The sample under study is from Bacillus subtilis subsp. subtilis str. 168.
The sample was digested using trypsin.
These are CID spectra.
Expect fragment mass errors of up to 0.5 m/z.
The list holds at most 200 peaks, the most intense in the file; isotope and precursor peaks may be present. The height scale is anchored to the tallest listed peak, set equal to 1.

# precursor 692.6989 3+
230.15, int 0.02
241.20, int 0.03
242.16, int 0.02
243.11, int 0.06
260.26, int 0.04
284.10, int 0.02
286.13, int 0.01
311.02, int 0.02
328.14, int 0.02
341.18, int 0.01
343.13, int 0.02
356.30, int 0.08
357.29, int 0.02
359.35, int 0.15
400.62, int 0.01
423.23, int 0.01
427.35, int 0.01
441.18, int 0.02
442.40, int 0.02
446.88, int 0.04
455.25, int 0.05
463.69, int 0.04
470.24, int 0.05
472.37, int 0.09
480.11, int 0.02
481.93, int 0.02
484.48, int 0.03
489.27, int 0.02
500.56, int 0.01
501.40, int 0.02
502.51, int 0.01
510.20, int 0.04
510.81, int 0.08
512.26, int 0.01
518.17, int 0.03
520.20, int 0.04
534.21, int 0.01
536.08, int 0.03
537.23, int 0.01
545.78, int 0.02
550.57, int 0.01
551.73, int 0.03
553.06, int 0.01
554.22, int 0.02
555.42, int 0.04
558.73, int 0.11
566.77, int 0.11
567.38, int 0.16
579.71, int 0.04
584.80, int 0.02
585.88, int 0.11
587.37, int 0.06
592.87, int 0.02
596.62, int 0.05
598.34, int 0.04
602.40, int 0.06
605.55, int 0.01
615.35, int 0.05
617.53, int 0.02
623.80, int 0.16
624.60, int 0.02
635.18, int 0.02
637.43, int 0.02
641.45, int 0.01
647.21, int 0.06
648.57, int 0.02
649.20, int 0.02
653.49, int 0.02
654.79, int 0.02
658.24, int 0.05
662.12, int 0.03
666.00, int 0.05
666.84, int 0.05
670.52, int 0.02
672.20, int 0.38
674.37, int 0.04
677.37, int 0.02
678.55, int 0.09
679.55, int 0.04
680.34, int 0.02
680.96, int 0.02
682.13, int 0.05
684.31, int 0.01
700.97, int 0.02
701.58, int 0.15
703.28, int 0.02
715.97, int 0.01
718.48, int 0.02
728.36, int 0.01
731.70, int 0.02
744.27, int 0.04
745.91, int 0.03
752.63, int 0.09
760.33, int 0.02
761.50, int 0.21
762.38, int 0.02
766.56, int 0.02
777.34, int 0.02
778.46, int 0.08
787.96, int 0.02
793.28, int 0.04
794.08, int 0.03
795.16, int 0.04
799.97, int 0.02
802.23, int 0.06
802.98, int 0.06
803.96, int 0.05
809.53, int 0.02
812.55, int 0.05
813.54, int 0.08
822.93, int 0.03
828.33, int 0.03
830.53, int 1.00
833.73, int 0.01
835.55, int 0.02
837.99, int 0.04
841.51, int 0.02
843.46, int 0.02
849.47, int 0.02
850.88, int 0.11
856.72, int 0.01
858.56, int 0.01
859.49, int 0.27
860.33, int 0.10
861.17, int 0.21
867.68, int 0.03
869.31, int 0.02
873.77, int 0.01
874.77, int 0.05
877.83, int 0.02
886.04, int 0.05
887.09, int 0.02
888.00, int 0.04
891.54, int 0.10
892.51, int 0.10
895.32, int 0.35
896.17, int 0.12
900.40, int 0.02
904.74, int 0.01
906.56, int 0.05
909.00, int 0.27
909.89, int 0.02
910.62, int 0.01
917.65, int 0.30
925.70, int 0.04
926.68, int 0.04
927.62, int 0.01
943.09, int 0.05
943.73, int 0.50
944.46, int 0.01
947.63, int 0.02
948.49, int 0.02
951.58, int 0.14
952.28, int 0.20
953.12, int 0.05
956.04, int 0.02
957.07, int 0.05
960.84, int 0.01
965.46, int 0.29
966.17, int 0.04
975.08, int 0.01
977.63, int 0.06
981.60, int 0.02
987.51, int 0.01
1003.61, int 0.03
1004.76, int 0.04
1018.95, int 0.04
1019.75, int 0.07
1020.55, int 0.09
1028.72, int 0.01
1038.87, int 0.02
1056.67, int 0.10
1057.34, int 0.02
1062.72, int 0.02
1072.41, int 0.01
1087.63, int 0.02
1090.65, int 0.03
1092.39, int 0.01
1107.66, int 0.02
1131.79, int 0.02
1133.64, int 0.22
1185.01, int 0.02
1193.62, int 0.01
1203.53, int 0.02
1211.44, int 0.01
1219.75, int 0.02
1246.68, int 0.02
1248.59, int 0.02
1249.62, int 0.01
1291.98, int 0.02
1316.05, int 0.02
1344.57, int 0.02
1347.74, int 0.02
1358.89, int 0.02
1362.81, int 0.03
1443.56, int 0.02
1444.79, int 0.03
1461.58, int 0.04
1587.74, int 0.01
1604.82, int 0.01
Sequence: [Carbamyl]-AQLNQYMQLIENDIVLK
Confidence: likely, 80%
Also possible: anything else, long shot, 20%
Peaks accounted for:
mz,ion
830.53,y7
943.73,y8
917.65,y15^2
965.46,b16^2
909.00,b15^2
859.49,b14^2
1133.64,b9
761.50,b6
861.17,y14^2
567.38,b9^2
623.80,b10^2
359.35,y3
701.58,y6
1056.67,y9
472.37,y4 or y8^2
1020.55,b8
356.30,b3
510.81,b8^2
813.54,y7-NH3
802.98,b13^2
587.37,y5
243.11,b2
470.24,b4
812.55,y7-H2O
260.26,y2
598.34,b5
1246.68,b10
357.29,b3 M+1
762.38,b6 M+1